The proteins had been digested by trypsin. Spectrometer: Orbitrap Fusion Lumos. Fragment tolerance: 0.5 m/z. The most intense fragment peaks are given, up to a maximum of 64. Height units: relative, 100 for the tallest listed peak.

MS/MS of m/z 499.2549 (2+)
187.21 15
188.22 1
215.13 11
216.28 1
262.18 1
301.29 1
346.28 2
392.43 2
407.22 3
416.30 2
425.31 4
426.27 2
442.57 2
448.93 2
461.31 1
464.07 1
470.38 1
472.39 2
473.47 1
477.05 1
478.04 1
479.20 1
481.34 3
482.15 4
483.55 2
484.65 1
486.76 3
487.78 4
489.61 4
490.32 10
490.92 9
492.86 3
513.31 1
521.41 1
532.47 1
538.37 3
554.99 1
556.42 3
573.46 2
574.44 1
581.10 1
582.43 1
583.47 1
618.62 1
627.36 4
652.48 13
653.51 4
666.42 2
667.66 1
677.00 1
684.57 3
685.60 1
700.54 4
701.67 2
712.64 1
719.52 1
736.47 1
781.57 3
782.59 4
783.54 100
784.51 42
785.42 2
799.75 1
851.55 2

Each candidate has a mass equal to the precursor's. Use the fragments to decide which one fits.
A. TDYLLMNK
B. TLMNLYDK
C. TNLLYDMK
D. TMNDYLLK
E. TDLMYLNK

B
Count of matched b and y ions: 6 for A, 12 for B, 6 for C, 2 for D and 4 for E.

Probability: 99%
Assignments: y(6) 783.54; y(6) iso1 784.51; a(2) 187.21; y(5) 652.48; b(2) 215.13; prec-18^2+ 490.32; y(5) iso1 653.51; y(3) 425.31; y(3)-18 407.22; b(5)-17 556.42; y(4) 538.37; b(7) 851.55